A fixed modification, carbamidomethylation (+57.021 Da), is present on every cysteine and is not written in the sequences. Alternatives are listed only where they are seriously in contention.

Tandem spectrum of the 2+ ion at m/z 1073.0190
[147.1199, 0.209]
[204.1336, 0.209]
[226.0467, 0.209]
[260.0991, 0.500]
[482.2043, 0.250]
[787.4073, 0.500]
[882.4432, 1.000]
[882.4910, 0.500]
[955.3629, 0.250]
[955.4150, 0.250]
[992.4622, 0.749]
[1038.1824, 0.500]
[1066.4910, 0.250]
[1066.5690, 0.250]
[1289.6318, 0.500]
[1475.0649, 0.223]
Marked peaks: y2 204.1336, y8 882.4432, y10 1066.5690, b8 992.4622
Putative peptide: MQQYAQEISAIPEFAAYGK 60%
Observed mass: 2144.023 Da

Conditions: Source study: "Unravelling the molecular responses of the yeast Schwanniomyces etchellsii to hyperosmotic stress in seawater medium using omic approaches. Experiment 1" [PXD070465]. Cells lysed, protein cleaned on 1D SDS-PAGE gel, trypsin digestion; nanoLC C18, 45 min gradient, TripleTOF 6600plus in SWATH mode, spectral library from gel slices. Sample conditions: organism: Schwanniomyces etchellsii; strain: CECT 11406; material: yeast cells. Enzymatic digestion was performed using trypsin. Data were collected on TripleTOF 6600+.